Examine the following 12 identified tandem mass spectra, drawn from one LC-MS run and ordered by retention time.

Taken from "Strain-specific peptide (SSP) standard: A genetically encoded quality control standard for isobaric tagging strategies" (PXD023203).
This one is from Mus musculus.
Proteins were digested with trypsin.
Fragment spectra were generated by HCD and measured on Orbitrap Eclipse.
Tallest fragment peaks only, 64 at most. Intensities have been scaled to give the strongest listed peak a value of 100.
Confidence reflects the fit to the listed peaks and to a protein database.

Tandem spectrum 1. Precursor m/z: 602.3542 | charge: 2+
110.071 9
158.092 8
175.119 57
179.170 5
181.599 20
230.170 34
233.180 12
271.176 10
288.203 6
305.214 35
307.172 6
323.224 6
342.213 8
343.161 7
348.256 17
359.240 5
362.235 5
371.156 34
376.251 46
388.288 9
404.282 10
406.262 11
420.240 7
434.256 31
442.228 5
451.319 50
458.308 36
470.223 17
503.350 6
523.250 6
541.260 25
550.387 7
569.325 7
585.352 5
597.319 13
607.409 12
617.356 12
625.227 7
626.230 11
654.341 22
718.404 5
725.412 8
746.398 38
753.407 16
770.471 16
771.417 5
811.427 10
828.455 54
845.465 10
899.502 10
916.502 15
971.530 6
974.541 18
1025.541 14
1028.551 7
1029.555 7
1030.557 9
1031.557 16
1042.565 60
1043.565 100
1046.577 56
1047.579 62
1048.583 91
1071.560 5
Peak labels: 175.119 [y1+ +R], 288.203 [y2+ +I], 359.240 [y3+ +A], 458.308 [y4+ +V], 828.455 [y8+], 376.251 [b1+ +(tmtpro)-A], 617.356 [b4+ +PSG], 746.398 [b5+ +E], 845.465 [b6+ +V], 916.502 [b7+ +A], 158.092 [y1-NH3+], 271.176 [y2-NH3+], 342.213 [y3-NH3+], 811.427 [y8-NH3+], 348.256 [a1+], 718.404 [a5+], 371.156 [internal-PSGE], 470.223 [internal-PSGEV], 541.260 [internal-PSGEVA], 305.214 [cleaved tag]
Candidate peptides:
1) (tmtpro)-APSGEVAIR (99%)
Chemical formula: C46[13C]7H91N13[15N]2O16
Precursor mass error: -0.4 ppm
Order not shown by the fragments: P2-G4

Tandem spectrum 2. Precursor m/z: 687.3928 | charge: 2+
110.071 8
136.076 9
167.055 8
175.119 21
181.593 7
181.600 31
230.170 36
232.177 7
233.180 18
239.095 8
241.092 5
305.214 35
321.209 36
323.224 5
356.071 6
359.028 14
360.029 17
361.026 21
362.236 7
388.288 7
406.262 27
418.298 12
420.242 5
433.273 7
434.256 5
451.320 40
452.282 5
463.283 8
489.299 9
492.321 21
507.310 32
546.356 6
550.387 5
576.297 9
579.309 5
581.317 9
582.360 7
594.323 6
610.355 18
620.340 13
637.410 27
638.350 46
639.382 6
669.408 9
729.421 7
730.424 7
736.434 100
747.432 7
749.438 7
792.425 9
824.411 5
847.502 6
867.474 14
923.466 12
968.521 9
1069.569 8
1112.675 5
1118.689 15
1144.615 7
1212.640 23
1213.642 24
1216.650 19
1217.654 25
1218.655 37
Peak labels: 451.320 [y1+ +K(tmtpro)], 582.360 [y2+ +M], 639.382 [y3+ +G], 736.434 [y4+ +P], 867.474 [y5+ +M], 968.521 [y6+ +T], 406.262 [b1+ +(tmtpro)-T], 507.310 [b2+ +T], 638.350 [b3+ +M], 792.425 [b5+ +PG], 923.466 [b6+ +M], 489.299 [b2-H2O+], 620.340 [b3-H2O+], 610.355 [a3+], 305.214 [cleaved tag]
Candidate peptides:
1) (tmtpro)-TTMPGMK(tmtpro) (99%)
Chemical formula: C47[13C]14H106N10[15N]4O16S2
Precursor mass error: +0.5 ppm
Order not shown by the fragments: none

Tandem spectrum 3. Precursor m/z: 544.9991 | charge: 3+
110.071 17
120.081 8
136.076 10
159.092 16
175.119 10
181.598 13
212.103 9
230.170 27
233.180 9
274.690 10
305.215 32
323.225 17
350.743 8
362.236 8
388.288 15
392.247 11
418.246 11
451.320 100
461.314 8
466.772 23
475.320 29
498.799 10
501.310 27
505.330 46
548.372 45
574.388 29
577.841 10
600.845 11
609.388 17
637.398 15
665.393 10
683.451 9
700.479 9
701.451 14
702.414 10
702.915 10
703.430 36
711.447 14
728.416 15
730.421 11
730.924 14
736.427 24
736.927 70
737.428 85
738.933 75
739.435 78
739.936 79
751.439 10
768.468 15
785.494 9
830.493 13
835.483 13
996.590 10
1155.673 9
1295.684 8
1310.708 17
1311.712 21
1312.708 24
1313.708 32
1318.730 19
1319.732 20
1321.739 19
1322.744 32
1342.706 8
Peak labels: 451.320 [y1+ +K(tmtpro)], 637.398 [y2+ +W], 751.439 [y3+ +N], 461.314 [b1+ +(tmtpro)-R], 785.494 [b5+], 996.590 [b7+ +PN], 498.799 [b7++], 501.310 [b2-NH3+], 711.447 [b4-NH3+], 768.468 [b5-NH3+], 159.092 [imm W], 305.215 [cleaved tag]
Candidate peptides:
1) (tmtpro)-RGPLGPNWK(tmtpro) (99%)
Chemical formula: C63[13C]14H123N17[15N]4O17
Precursor mass error: -0.1 ppm
Order not shown by the fragments: G2-G5

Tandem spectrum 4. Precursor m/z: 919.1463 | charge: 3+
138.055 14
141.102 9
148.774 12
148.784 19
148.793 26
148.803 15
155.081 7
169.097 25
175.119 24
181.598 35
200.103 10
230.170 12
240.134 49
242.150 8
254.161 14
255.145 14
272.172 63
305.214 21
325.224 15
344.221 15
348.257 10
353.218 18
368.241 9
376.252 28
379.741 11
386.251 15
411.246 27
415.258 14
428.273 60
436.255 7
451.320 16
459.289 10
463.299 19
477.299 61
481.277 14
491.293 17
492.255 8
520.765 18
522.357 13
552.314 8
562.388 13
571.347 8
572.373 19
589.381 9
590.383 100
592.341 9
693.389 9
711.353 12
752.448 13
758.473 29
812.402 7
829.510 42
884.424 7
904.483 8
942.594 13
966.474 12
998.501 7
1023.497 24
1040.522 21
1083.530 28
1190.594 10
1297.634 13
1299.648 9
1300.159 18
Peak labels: 175.119 [y1+ +R], 272.172 [y2+ +P], 428.273 [y3+ +R], 492.255 [y9++], 1040.522 [y10+ +G], 520.765 [y10++], 1083.530 [y21++], 1190.594 [y23++ +TI], 376.252 [b1+ +(tmtpro)-A], 477.299 [b2+ +T], 590.383 [b3+ +I], 758.473 [b5+ +PA], 829.510 [b6+ +A], 942.594 [b7+ +L], 254.161 [y2-H2O+], 255.145 [y2-NH3+], 411.246 [y3-NH3+], 711.353 [y6-NH3+], 812.402 [y7-NH3+], 966.474 [y9-NH3+], 1023.497 [y10-NH3+], 459.289 [b2-H2O+], 572.373 [b3-H2O+], 348.257 [a1+], 562.388 [a3+], 141.102 [internal-PA-CO], 155.081 [internal-GP], 169.097 [internal-PA], 200.103 [internal-QA], 240.134 [internal-PAA], 242.150 [internal-LQ], 353.218 [internal-IPAA], 481.277 [internal-PAALQ], 552.314 [internal-PAALQA], 305.214 [cleaved tag]
Candidate peptides:
1) (tmtpro)-ATIPAALQAQESTEGPGTGQDRPR (90%)
Chemical formula: C109[13C]7H192N34[15N]2O41
Precursor mass error: -1.8 ppm
Order not shown by the fragments: P4-A5, Q8-E14, P16-D21

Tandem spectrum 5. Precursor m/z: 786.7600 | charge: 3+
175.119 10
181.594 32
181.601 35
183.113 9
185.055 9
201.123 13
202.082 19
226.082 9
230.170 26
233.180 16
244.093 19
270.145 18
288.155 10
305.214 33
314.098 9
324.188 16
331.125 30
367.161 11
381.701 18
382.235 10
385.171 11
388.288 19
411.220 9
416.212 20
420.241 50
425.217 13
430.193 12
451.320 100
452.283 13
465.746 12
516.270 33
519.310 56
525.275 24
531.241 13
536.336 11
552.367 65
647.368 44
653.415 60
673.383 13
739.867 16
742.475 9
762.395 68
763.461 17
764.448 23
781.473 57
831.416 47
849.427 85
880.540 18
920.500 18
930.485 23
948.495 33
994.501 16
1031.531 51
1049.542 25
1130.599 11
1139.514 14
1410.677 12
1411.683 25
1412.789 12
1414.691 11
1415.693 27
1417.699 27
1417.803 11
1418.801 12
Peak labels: 451.320 [y1+ +K(tmtpro)], 552.367 [y2+ +T], 653.415 [y3+ +T], 781.473 [y4+ +Q], 880.540 [y5+ +V], 420.241 [b1+ +(tmtpro)-D], 519.310 [b2+ +V], 647.368 [b3+ +Q], 762.395 [b4+ +D], 849.427 [b5+ +S], 948.495 [b6+ +V], 1049.542 [b7+ +T], 763.461 [y4-H2O+], 764.448 [y4-NH3+], 382.235 [y4-H2O++], 831.416 [b5-H2O+], 930.485 [b6-H2O+], 1031.531 [b7-H2O+], 1130.599 [b8-H2O+], 920.500 [a6+], 183.113 [internal-VT-H2O], 201.123 [internal-VT], 202.082 [internal-SN], 244.093 [internal-QD], 270.145 [internal-SVT-H2O], 288.155 [internal-SVT], 331.125 [internal-QDS], 430.193 [internal-VQDS], 305.214 [cleaved tag]
Candidate peptides:
1) (tmtpro)-DVQDSVTVSNEVQTTK(tmtpro) (99%)
Chemical formula: C87[13C]14H170N22[15N]4O37
Precursor mass error: +0.4 ppm
Order not shown by the fragments: V8-E11

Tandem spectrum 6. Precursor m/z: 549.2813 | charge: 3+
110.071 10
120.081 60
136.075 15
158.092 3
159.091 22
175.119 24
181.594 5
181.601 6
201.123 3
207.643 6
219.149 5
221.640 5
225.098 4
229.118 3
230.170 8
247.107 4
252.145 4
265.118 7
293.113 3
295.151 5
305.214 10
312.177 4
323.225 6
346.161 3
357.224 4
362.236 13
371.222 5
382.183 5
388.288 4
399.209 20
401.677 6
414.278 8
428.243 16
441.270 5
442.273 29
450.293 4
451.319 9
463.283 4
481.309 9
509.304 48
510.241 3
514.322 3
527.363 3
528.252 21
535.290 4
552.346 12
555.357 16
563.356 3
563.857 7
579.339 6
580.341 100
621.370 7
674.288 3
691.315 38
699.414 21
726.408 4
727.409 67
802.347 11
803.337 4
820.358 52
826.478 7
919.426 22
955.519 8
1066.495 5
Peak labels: 175.119 [y1+ +R], 312.177 [y2+ +H], 399.209 [y3+ +S], 528.252 [y4+ +E], 691.315 [y5+ +Y], 346.161 [y5++], 820.358 [y6+ +E], 919.426 [y7+ +V], 1066.495 [y8+ +F], 362.236 [b1+ +(tmtpro)-G], 509.304 [b2+ +F], 580.341 [b3+ +A], 727.409 [b4+ +F], 826.478 [b5+ +V], 955.519 [b6+ +E], 158.092 [y1-NH3+], 295.151 [y2-NH3+], 382.183 [y3-NH3+], 510.241 [y4-H2O+], 674.288 [y5-NH3+], 802.347 [y6-H2O+], 803.337 [y6-NH3+], 401.677 [y6-H2O++], 481.309 [a2+], 552.346 [a3+], 699.414 [a4+], 201.123 [internal-VE-CO], 225.098 [internal-SH], 229.118 [internal-VE], 265.118 [internal-EY-CO], 293.113 [internal-EY], 110.071 [imm H], 120.081 [imm F], 136.075 [imm Y], 305.214 [cleaved tag]
Candidate peptides:
1) (tmtpro)-GFAFVEYESHR (99%)
Chemical formula: C70[13C]7H109N17[15N]2O21
Precursor mass error: -0.0 ppm
Order not shown by the fragments: none

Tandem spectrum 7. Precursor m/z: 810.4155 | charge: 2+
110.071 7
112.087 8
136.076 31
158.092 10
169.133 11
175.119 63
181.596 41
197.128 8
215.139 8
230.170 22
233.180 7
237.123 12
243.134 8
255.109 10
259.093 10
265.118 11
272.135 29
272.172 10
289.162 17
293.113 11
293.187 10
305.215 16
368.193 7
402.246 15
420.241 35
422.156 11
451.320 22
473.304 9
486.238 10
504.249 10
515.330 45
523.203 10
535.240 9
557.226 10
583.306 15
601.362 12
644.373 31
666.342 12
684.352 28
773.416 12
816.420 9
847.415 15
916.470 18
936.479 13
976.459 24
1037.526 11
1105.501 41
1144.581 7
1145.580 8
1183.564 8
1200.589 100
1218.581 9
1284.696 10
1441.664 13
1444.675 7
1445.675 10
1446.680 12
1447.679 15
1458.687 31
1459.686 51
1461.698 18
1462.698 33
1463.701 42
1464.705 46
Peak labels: 175.119 [y1+ +R], 289.162 [y2+ +N], 402.246 [y3+ +L], 515.330 [y4+ +L], 644.373 [y5+ +E], 773.416 [y6+ +E], 936.479 [y7+ +Y], 1037.526 [y8+ +T], 1200.589 [y9+ +Y], 420.241 [b1+ +(tmtpro)-D], 583.306 [b2+ +Y], 684.352 [b3+ +T], 847.415 [b4+ +Y], 976.459 [b5+ +E], 1105.501 [b6+ +E], 1218.581 [b7+ +L], 158.092 [y1-NH3+], 272.135 [y2-NH3+], 1183.564 [y9-NH3+], 666.342 [b3-H2O+], 215.139 [internal-EL-CO], 237.123 [internal-YT-CO], 243.134 [internal-EL], 259.093 [internal-EE], 265.118 [internal-YT], 293.113 [internal-YE], 422.156 [internal-YEE], 523.203 [internal-TYEE], 535.240 [internal-YEEL], 557.226 [internal-YTYE], 112.087 [imm R-NH3], 136.076 [imm Y], 305.215 [cleaved tag]
Candidate peptides:
1) (tmtpro)-DYTYEELLNR (99%)
Chemical formula: C66[13C]7H111N15[15N]2O24
Precursor mass error: +0.1 ppm
Order not shown by the fragments: none

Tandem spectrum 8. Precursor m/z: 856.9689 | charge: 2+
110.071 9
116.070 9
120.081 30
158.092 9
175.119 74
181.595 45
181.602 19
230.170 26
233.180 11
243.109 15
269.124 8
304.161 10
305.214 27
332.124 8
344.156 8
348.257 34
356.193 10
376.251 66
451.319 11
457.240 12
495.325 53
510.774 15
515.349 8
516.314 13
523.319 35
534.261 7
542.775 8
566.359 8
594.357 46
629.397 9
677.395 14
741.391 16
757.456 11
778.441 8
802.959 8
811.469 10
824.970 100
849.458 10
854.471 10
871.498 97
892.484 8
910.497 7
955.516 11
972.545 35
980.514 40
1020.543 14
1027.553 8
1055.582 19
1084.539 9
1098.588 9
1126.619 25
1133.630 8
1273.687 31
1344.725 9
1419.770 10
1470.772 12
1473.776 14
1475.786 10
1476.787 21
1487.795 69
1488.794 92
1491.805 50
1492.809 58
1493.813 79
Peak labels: 175.119 [y1+ +R], 304.161 [y2+ +E], 516.314 [y4+ +LV], 629.397 [y5+ +I], 757.456 [y6+ +Q], 871.498 [y7+ +N], 972.545 [y8+ +T], 376.251 [b1+ +(tmtpro)-A], 523.319 [b2+ +F], 594.357 [b3+ +A], 741.391 [b4+ +M(ox)], 1084.539 [b7+ +TNQ], 158.092 [y1-NH3+], 854.471 [y7-NH3+], 955.516 [y8-NH3+], 1055.582 [y9-CH4SO+], 1126.619 [y10-CH4SO+], 1273.687 [y11-CH4SO+], 677.395 [b4-CH4SO+], 778.441 [b5-CH4SO+], 892.484 [b6-CH4SO+], 1020.543 [b7-CH4SO+], 1133.630 [b8-CH4SO+], 348.257 [a1+], 495.325 [a2+], 566.359 [a3+], 824.970 [prec-CH4SO++], 344.156 [internal-TNQ], 356.193 [internal-NQI], 457.240 [internal-TNQI], 120.081 [imm F], 305.214 [cleaved tag]
Candidate peptides:
1) (tmtpro)-AFAM(ox)TNQILVER (99%)
Chemical formula: C69[13C]7H126N18[15N]2O22S
Precursor mass error: -1.1 ppm
Order not shown by the fragments: L9-V10

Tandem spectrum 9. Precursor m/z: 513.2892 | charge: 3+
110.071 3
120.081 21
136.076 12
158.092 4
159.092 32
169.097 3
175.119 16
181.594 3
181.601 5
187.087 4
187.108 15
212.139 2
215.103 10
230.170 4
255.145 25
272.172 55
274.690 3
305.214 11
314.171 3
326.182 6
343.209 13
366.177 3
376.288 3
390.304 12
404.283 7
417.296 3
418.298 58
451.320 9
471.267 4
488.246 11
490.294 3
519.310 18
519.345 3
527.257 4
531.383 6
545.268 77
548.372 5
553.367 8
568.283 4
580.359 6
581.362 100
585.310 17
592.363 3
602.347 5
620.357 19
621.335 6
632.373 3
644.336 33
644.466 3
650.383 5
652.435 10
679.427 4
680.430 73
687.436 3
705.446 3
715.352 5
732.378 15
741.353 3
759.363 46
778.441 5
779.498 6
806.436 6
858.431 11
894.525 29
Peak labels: 175.119 [y1+ +R], 272.172 [y2+ +P], 488.246 [y4+ +SE], 545.268 [y5+ +G], 644.336 [y6+ +V], 759.363 [y7+ +D], 858.431 [y8+ +V], 418.298 [b1+ +(tmtpro)-I], 581.362 [b2+ +Y], 680.430 [b3+ +V], 779.498 [b4+ +V], 894.525 [b5+ +D], 158.092 [y1-NH3+], 255.145 [y2-NH3+], 527.257 [y5-H2O+], 741.353 [y7-H2O+], 390.304 [a1+], 553.367 [a2+], 652.435 [a3+], 187.108 [internal-VD-CO], 215.103 [internal-VD], 314.171 [internal-VVD], 136.076 [imm Y], 305.214 [cleaved tag]
Candidate peptides:
1) (tmtpro)-IYVVDVGSEPR (99%)
Chemical formula: C63[13C]7H113N15[15N]2O21
Precursor mass error: -1.0 ppm
Order not shown by the fragments: S8-E9

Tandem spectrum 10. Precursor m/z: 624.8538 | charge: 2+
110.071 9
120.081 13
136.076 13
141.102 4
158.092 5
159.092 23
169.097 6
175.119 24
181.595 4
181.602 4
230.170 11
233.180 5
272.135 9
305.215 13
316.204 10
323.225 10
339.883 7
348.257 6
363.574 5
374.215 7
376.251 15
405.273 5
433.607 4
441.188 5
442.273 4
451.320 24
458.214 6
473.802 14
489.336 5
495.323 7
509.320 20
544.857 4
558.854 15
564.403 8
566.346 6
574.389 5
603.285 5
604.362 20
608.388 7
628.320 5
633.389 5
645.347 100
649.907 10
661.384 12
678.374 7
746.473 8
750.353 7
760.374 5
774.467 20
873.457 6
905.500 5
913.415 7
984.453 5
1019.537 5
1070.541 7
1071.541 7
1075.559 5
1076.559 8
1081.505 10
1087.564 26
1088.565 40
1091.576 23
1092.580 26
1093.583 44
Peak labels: 175.119 [y1+ +R], 645.347 [y5+], 760.374 [y6+ +D], 873.457 [y7+ +L], 376.251 [b1+ +(tmtpro)-A], 489.336 [b2+ +L], 604.362 [b3+ +D], 661.384 [b4+ +G], 774.467 [b5+ +L], 158.092 [y1-NH3+], 272.135 [y2-NH3+], 458.214 [y3-NH3+], 628.320 [y5-NH3+], 348.257 [a1+], 633.389 [a4+], 746.473 [a5+], 159.092 [imm W], 305.215 [cleaved tag]
Candidate peptides:
1) (tmtpro)-ALDGLWNR (99%)
Chemical formula: C50[13C]7H90N14[15N]2O15
Precursor mass error: -1.3 ppm
Order not shown by the fragments: W6-N7

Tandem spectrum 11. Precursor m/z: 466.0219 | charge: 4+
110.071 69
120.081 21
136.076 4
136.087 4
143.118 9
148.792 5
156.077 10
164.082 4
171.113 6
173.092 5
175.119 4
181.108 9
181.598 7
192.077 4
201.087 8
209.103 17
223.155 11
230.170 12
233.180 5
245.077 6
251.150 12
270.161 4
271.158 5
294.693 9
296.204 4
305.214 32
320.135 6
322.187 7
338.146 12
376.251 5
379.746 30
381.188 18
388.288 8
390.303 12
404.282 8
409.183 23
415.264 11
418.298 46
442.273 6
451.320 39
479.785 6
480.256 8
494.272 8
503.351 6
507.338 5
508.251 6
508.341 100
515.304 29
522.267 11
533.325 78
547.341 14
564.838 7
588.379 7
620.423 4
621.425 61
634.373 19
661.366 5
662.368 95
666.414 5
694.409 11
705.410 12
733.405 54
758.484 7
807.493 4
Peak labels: 451.320 [y1+ +K(tmtpro)], 508.341 [y2+ +G], 621.425 [y3+ +L], 758.484 [y4+ +H], 379.746 [y4++], 415.264 [y5++ +A], 479.785 [y6++ +E], 515.304 [y7++ +A], 564.838 [y8++ +V], 418.298 [b1+ +(tmtpro)-L], 533.325 [b2+ +D], 662.368 [b3+ +E], 733.405 [b4+ +A], 390.303 [a1+], 634.373 [a3+], 705.410 [a4+], 143.118 [internal-AV-CO], 171.113 [internal-AV], 173.092 [internal-EA-CO], 181.108 [internal-AH-CO], 201.087 [internal-EA], 209.103 [internal-AH], 223.155 [internal-HL-CO], 245.077 [internal-DE], 251.150 [internal-HL], 320.135 [internal-EAH-H2O], 322.187 [internal-AHL], 338.146 [internal-EAH], 409.183 [internal-AEAH], 110.071 [imm H], 305.214 [cleaved tag]
Candidate peptides:
1) (tmtpro)-LDEAVAEAHLGK(tmtpro) (99%)
Chemical formula: C70[13C]14H139N17[15N]4O25
Precursor mass error: -0.9 ppm
Order not shown by the fragments: none

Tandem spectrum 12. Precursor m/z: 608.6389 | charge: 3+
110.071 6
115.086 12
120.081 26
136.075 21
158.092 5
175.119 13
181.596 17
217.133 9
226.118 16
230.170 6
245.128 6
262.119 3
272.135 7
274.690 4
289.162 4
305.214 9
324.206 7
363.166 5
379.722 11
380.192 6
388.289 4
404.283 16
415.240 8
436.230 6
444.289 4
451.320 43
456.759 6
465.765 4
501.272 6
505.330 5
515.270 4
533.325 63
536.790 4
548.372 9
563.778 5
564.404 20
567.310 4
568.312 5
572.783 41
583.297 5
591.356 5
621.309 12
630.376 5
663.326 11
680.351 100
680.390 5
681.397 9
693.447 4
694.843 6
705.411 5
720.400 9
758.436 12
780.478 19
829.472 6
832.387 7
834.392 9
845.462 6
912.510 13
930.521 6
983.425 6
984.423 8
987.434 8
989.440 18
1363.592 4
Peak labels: 175.119 [y1+ +R], 289.162 [y2+ +N], 436.230 [y3+ +F], 583.297 [y4+ +F], 680.351 [y5+ +P], 363.166 [y8+++ +YED], 1363.592 [y10+ +FE], 515.270 [b5++], 572.783 [b6++ +D], 621.309 [b7++ +P], 694.843 [b8++ +F], 158.092 [y1-NH3+], 272.135 [y2-NH3+], 663.326 [y5-NH3+], 591.356 [b2-NH3+], 720.400 [b3-NH3+], 563.778 [b6-H2O++], 120.081 [imm F], 136.075 [imm Y], 305.214 [cleaved tag]
Candidate peptides:
1) (tmtpro)-RFEYEDPFFNR (99%)
Chemical formula: C79[13C]7H119N19[15N]2O23
Precursor mass error: -0.8 ppm
Order not shown by the fragments: F2-E3, Y4-E5